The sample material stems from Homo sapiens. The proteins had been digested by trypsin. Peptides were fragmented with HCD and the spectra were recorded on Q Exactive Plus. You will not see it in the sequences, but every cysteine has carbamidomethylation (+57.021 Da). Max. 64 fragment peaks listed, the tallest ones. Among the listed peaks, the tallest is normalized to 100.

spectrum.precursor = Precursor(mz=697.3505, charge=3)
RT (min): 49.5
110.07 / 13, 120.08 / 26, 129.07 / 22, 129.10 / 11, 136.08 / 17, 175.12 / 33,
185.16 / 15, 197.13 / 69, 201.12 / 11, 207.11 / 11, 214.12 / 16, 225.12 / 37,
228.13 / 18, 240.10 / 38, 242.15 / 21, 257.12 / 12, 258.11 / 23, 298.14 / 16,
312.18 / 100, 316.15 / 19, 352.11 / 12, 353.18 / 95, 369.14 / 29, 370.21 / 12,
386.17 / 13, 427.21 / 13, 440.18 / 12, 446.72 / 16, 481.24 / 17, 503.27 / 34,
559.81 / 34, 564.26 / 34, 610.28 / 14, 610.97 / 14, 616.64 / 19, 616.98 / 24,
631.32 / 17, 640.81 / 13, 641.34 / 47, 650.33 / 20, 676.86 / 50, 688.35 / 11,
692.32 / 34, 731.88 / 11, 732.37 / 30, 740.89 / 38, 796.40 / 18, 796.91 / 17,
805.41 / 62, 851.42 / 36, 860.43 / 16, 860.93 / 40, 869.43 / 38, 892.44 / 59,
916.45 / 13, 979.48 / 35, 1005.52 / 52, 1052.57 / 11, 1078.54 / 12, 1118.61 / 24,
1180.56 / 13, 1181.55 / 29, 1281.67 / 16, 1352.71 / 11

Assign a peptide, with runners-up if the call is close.
(-17.03)-QLQQEQAYLLSLQHDHR [almost certain]

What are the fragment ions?
110.07 [H immonium], 136.08 [Y immonium], 175.12 [y1], 197.13 [a2], 201.12 [LS internal], 207.11 [b2-H2O], 225.12 [b2], 240.10 [QE-H2O internal], 242.15 [LQ internal], 257.12 [QQ internal], 258.11 [QE internal], 312.18 [y2], 353.18 [b3], 370.21 [LQQ internal], 386.17 [QQE internal], 427.21 [y3], 446.72 [y7++], 481.24 [b4], 503.27 [y8++], 559.81 [y9++], 564.26 [y4], 610.28 [b5], 641.34 [y10++], 676.86 [y11++], 692.32 [y5], 731.88 [y12-H2O++], 732.37 [y12-NH3++], 740.89 [y12++], 796.40 [y13-H2O++], 805.41 [y6], 860.43 [y14-H2O++], 860.93 [y14-NH3++], 869.43 [y14++], 892.44 [y7], 1005.52 [y8], 1118.61 [y9], 1281.67 [y10], 1352.71 [y11]

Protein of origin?
Mitogen-activated protein kinase kinase kinase kinase 4 (MAP4K4, O95819), residues 513 to 529.

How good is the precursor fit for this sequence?
The m/z calculates to 697.3520, so the error is -2.1 ppm.